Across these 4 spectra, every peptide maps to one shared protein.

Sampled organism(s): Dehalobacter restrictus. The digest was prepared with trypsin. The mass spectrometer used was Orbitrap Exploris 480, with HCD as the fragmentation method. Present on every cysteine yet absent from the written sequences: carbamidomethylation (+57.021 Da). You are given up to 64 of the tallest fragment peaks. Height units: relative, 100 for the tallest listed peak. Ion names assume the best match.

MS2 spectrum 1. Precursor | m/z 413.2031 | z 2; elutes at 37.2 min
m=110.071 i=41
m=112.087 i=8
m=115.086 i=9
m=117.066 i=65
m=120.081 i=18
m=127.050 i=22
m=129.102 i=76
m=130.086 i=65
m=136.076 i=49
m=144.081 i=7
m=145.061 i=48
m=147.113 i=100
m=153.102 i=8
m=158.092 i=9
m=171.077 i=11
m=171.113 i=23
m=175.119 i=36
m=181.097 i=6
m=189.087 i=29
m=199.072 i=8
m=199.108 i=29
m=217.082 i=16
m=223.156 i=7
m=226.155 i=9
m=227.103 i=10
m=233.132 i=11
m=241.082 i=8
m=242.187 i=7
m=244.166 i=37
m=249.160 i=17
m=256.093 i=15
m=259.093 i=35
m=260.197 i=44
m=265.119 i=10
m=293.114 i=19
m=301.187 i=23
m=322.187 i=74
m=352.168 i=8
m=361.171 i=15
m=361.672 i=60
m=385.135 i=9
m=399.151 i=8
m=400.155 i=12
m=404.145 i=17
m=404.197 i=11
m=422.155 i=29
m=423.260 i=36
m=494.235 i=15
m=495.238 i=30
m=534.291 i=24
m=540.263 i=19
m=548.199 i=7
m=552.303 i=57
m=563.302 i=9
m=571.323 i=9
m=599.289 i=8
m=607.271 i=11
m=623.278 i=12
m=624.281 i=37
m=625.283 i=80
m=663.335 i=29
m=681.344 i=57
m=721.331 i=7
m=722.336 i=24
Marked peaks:
147.113 → y1
260.197 → y2
423.260 → y3
552.303 → y4
681.344 → y5
145.061 → b2
129.102 → y1-18
130.086 → y1-17
242.187 → y2-18
534.291 → y4-18
663.335 → y5-18
127.050 → b2-18
256.093 → b3-18
385.135 → b4-18
548.199 → b5-18
117.066 → a2
404.197 → p-18^2
404.145 → int(EEY-18)
422.155 → int(EEY)
136.076 → Imm-Y
Sequences that fit:
* GSEEYIK: 0.99

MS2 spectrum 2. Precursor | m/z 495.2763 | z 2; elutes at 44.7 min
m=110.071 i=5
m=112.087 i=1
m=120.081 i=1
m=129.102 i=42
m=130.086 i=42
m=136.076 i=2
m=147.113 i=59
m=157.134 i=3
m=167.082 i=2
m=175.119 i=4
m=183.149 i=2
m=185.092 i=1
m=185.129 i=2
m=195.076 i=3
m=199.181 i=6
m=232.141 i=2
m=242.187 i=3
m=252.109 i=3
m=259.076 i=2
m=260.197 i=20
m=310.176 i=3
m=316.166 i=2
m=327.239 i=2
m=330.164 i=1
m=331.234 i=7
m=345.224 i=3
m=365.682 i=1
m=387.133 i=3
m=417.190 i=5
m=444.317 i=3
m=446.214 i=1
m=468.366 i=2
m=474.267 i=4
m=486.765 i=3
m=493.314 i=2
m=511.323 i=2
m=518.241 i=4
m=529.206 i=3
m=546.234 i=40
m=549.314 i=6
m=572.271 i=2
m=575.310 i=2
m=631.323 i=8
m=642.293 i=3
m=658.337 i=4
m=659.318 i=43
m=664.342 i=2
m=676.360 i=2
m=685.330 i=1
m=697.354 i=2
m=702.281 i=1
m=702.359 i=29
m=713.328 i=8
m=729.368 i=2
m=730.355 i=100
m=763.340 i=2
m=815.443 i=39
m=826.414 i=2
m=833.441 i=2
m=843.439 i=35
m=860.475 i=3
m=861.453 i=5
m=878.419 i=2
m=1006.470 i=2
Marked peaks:
147.113 → y1
260.197 → y2
331.234 → y3
444.317 → y4
833.441 → y7
417.190 → b3
546.234 → b4
659.318 → b5
330.164 → b5^2
730.355 → b6
365.682 → b6^2
843.439 → b7
129.102 → y1-18
130.086 → y1-17
242.187 → y2-18
529.206 → b4-17
642.293 → b5-17
713.328 → b6-17
826.414 → b7-17
518.241 → a4
631.323 → a5
702.359 → a6
815.443 → a7
486.765 → p-17^2
157.134 → int(IA-28)
185.129 → int(IA)
112.087 → Imm-R-17
Sequences that fit:
* RMEEIALK: 0.99

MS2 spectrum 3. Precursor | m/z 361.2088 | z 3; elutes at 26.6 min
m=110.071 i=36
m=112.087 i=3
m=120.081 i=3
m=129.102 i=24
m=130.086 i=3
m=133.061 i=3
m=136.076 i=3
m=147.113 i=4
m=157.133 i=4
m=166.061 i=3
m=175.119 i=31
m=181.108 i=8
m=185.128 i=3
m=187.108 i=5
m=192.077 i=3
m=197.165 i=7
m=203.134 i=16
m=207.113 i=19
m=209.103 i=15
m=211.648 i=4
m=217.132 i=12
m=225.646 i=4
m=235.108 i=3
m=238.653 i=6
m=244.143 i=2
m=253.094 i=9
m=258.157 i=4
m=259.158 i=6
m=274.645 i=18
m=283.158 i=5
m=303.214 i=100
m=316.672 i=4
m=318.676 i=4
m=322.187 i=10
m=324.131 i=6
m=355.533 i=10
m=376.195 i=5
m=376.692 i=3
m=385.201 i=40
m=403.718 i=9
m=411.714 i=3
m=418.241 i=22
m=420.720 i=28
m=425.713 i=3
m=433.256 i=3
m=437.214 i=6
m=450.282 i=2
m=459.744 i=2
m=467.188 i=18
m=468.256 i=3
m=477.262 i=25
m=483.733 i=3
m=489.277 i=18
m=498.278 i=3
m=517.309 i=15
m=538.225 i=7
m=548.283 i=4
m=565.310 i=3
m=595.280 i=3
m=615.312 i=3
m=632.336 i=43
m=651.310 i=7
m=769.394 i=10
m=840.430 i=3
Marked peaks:
175.119 → y1
303.214 → y2
418.241 → y3
517.309 → y4
259.158 → y4^2
632.336 → y5
316.672 → y5^2
769.394 → y6
385.201 → y6^2
840.430 → y7
420.720 → y7^2
477.262 → y8^2
450.282 → b4
225.646 → b4^2
565.310 → b5
283.158 → b5^2
615.312 → y5-17
376.195 → y6-18^2
376.692 → y6-17^2
411.714 → y7-18^2
468.256 → y8-18^2
433.256 → b4-17
217.132 → b4-17^2
548.283 → b5-17
274.645 → b5-17^2
355.533 → p-17^3
157.133 → int(LA-28)
181.108 → int(AH-28)
185.128 → int(LA)
209.103 → int(AH)
253.094 → int(HD)
322.187 → int(LAH)
324.131 → int(AHD)
437.214 → int(LAHD)
467.188 → int(HDVD)
110.071 → Imm-H
112.087 → Imm-R-17
Sequences that fit:
* KLAHDVDKR: 0.99

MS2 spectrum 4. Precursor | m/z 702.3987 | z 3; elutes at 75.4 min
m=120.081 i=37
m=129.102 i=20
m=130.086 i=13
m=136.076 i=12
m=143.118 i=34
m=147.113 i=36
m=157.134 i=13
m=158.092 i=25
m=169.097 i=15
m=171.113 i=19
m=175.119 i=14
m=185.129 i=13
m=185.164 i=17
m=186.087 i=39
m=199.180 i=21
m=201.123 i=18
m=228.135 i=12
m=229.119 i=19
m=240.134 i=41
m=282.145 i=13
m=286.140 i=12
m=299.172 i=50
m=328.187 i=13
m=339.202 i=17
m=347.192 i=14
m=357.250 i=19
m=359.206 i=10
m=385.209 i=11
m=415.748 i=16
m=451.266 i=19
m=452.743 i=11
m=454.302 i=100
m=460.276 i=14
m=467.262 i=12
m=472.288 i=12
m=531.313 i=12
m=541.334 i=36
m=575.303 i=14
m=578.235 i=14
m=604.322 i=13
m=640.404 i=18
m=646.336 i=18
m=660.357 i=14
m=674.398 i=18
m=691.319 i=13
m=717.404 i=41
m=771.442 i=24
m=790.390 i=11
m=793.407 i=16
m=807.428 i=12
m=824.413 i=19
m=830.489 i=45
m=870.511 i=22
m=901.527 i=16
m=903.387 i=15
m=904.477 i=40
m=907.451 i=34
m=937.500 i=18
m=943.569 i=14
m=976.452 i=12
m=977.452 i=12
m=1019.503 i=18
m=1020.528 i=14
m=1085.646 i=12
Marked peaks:
147.113 → y1
460.276 → y4
575.303 → y5
646.336 → y6
793.407 → y7
907.451 → y8
1020.528 → y9
717.404 → b7
359.206 → b7^2
830.489 → b8
415.748 → b8^2
943.569 → b9
472.288 → b9^2
1085.646 → b11
129.102 → y1-18
130.086 → y1-17
201.123 → y2-17
299.172 → int(QVA)
604.322 → int(PAHQVA)
120.081 → Imm-F
Sequences that fit:
* IPAHQVAILAALNFADELAK: 0.98
Further peaks fit a co-eluting peptide: GLVDLVSEEM(ox)DPFEALAEK [z=3] - b2 171.113, y3 347.192, b4 385.209, y5 531.313, y6 660.357, y7 807.428, y8 904.477, y9 1019.503

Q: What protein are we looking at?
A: Cell division protein ZapA (zapA, A0A857DG23).

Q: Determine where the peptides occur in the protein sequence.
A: GSEEYIK (26-32), KLAHDVDKR (33-41), RMEEIALK (41-48), IPAHQVAILAALNFADELAK (52-71).

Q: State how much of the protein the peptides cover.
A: 48%, that is 43 of 89 residues.